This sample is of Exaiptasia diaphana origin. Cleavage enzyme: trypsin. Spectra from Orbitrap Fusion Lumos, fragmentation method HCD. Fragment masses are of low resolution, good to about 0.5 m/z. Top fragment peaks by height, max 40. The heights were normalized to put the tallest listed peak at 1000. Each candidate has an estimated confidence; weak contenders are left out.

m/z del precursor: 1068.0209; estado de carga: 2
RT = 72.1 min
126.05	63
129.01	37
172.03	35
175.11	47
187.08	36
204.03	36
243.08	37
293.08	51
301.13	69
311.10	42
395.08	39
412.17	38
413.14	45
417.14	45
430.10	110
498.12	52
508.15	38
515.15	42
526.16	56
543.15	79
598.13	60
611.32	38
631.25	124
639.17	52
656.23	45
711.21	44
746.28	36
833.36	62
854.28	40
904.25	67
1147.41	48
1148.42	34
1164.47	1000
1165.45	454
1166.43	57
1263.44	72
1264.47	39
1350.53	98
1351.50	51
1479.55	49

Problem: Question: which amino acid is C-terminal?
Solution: Arginine, R.

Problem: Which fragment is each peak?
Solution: 172.03: b2+ | 175.11: y1+ | 301.13: b3+ | 412.17: b4-H2O+ | 413.14: b4-NH3+ | 417.14: y3+ | 430.10: b4+ | 515.15: a5+ | 526.16: b5-NH3+ | 543.15: b5+ | 631.25: y5+ | 639.17: b6-NH3+ | 656.23: b6+ | 746.28: y6+ | 833.36: y7+ | 854.28: b8-H2O+ | 904.25: y8+ | 1147.41: y10-NH3+ | 1148.42: y10-NH3+ isotope | 1164.47: y10+ | 1165.45: y10+ isotope | 1263.44: y11+ | 1264.47: y11+ isotope | 1350.53: y12+ | 1351.50: y12+ isotope | 1479.55: y13+

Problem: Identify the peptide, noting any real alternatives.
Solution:
1. NGEELLESVPYASDTIQNR, probability 0.99

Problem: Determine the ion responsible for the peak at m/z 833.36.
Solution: At m/z 833.36 the ion is y7+, which denotes the last 7 residues (SDTIQNR), charge 1+.

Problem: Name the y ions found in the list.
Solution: y1, y3, y5, y6, y7, y8, y10, y11, y12 and y13.

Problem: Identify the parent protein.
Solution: Spectrin beta chain (A0A913X4F3), residues 738 to 756; it is shared, with other genes numbering 1.

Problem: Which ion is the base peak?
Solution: The peak at m/z 1164.47 is assigned to y10+, which represents the last 10 residues (PYASDTIQNR), charge 1+.